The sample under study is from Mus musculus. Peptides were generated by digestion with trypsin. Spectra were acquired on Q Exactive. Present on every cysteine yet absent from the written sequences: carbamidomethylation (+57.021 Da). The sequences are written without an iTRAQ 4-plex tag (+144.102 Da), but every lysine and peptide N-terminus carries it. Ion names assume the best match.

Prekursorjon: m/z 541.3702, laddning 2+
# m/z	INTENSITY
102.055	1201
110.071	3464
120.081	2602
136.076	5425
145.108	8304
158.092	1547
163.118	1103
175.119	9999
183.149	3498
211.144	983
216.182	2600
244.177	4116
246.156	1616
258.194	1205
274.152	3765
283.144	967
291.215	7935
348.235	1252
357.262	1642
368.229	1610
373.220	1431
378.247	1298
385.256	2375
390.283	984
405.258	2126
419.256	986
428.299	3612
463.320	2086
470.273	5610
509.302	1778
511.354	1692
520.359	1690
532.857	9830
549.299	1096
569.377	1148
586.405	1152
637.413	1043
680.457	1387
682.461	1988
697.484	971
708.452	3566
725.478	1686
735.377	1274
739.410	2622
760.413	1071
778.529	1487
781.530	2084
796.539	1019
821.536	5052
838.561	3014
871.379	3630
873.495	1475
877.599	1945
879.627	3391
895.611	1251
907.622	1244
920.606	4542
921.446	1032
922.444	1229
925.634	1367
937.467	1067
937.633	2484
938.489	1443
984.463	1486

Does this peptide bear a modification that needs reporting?
No, nothing to report.

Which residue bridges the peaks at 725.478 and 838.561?
The gap is 113.083, which matches leucine or isoleucine (L/I), residue mass 113.084.

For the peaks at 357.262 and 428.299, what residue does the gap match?
gap=71.037; residue=alanine (A); residue mass=71.037

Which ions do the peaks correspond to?
145.108 (tag ion) | 158.092 (y1-NH3) | 175.119 (y1) | 216.182 (a1) | 244.177 (b1) | 357.262 (b2) | 368.229 (y3-NH3) | 385.256 (y3) | 428.299 (b3) | 532.857 (precursor-NH3^2) | 637.413 (y5-NH3) | 680.457 (b5-NH3) | 697.484 (b5) | 708.452 (y6-NH3) | 725.478 (y6) | 821.536 (y7-NH3) | 838.561 (y7) | 879.627 (a7) | 907.622 (b7)

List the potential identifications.
VIAIRPIR, 98%

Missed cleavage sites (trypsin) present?
No site was missed.

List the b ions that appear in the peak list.
b1, b2, b3, b5 and b7.